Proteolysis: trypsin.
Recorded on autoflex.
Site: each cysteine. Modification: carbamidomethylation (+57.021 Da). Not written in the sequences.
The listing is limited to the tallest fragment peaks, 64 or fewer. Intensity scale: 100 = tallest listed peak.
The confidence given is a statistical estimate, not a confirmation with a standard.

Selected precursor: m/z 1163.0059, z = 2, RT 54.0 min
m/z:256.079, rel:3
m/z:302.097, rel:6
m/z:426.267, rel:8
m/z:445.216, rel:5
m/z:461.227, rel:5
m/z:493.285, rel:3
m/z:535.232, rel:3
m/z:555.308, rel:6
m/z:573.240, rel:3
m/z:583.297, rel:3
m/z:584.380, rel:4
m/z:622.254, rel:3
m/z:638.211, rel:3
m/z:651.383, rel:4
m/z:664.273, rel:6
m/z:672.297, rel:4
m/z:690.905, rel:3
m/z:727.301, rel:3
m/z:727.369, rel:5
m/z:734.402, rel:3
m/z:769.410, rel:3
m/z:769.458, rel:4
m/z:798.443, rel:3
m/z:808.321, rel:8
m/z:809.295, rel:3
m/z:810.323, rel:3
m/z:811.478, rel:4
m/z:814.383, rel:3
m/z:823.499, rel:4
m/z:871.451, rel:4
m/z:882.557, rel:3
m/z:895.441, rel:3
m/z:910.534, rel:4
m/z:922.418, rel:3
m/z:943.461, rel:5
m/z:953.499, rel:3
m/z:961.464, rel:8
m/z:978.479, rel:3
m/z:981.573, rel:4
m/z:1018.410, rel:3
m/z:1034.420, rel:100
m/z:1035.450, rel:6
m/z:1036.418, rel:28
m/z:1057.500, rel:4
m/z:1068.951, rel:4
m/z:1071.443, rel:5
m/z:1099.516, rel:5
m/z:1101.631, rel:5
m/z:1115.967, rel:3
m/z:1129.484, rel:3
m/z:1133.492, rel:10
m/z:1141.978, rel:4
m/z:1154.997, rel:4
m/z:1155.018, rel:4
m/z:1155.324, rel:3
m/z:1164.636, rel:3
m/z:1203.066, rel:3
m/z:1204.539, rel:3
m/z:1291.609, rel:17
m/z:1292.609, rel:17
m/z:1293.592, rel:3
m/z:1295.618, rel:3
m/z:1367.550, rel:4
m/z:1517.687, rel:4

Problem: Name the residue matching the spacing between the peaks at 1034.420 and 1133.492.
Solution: The step is 99.072; valine (V) has residue mass 99.068 and matches it.

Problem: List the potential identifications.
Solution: ALQLEDGSFCAVPEGSENDMR - 99%

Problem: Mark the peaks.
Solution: y4 535.232 | y5 664.273 | y7 808.321 | y9 1034.420 | y10 1133.492 | y11 1204.539 | b4 426.267 | b5 555.308 | b7 727.369 | b8 814.383 | b9 961.464 | b12 1291.609 | b14 1517.687 | b9-H2O 943.461 | internal-EDG 302.097 | b12 iso1 1292.609